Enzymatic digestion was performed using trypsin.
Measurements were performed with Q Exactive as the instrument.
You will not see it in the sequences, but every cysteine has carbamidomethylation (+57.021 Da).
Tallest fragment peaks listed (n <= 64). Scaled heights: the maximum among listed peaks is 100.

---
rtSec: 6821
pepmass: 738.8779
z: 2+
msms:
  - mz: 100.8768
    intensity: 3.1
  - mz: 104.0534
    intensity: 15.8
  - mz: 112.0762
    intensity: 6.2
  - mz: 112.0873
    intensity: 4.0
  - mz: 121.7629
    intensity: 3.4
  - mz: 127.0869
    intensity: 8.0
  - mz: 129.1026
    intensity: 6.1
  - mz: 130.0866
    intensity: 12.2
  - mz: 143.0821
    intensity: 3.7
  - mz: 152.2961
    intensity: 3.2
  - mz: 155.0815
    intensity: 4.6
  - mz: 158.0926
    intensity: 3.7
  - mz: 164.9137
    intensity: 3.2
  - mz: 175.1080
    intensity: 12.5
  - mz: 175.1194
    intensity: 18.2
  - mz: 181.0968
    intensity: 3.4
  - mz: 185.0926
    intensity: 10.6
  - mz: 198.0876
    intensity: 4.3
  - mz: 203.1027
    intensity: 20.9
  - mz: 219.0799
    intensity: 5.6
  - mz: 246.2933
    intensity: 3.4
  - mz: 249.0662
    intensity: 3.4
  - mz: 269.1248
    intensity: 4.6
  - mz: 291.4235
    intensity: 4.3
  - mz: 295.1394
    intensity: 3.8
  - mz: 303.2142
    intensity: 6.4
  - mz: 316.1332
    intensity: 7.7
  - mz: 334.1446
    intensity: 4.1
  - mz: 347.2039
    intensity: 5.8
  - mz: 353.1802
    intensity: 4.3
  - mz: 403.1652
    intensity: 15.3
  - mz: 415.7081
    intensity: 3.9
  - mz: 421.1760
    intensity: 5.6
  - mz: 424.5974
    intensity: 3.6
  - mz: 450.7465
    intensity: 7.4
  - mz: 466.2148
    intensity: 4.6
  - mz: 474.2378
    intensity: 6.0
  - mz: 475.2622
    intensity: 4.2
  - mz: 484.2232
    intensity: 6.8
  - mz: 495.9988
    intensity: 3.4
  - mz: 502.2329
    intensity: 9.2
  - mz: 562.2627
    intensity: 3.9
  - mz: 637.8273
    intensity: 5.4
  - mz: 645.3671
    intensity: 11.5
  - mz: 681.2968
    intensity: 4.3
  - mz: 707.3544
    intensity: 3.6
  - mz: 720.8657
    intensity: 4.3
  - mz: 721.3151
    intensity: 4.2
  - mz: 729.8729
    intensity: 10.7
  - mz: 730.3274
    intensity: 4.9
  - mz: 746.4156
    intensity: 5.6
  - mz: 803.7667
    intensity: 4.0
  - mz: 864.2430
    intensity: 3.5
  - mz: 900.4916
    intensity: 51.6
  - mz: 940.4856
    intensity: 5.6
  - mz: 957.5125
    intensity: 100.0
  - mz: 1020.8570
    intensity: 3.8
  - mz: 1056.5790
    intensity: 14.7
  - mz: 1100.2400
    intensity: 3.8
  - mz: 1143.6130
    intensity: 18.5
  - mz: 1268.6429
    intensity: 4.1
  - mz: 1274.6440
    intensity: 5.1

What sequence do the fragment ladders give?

Precursor m/z 738.8779 at 2+ works out to 1475.741 Da neutral mass.

Take water plus a proton (19.018) as the start and read the y series from the C-terminus:
y1 175.1194: +156.1016 = R
y3 347.2039: +172.0845 = a gap, perhaps A + T
y4 475.2622: +128.0583 = Q
y6 645.3671: +170.1049 = a gap, perhaps A + V, or G + L/I
y7 746.4156: +101.0485 = T
y9 900.4916: +154.0760 = a gap, perhaps G + P
y10 957.5125: +57.0209 = G
y11 1056.5790: +99.0665 = V
y12 1143.6130: +87.0340 = S
y13 1274.6440: +131.0310 = M
MH+ exceeds the last y ion by 202.10, corresponding to perhaps T + T

Stepping through the b ions from the N-terminus, beginning from a proton (1.007):
b2 203.1027: +202.0954 = a gap, perhaps A + M, or T + T
b3 334.1446: +131.0419 = M
b4 421.1760: +87.0314 = S

Reading, N- to C-terminus: [202.0954 Da]MSVG[154.0760 Da]T[170.1049 Da]Q[172.0845 Da]R (unresolved stretches are given as masses).

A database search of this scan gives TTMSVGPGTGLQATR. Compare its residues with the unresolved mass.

- TT: calculated 202.095, observed 202.0954
- PG: calculated 154.074, observed 154.0760
- GL: calculated 170.106, observed 170.1049
- AT: calculated 172.085, observed 172.0845
Peptide mass: 1475.740 Da (calculated).

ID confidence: confident, 99%
Peak assignments:
imm(M) 104.0534
imm(R-NH3) 112.0873
int GP-CO 127.0869
int GP 155.0815
y1-NH3 158.0926
a2 175.1080
y1 175.1194
b2-H2O 185.0926
b2 203.1027
int MS 219.0799
b3-H2O 316.1332
b3 334.1446
y3 347.2039
b4-H2O 403.1652
b4 421.1760
y9²⁺ 450.7465
y4 475.2622
b5-H2O 502.2329
y13²⁺ 637.8273
y6 645.3671
precursor-H2O²⁺ 729.8729
y7 746.4156
y9 900.4916
y10-NH3 940.4856
y10 957.5125
y11 1056.5790
y12 1143.6130
y13 1274.6440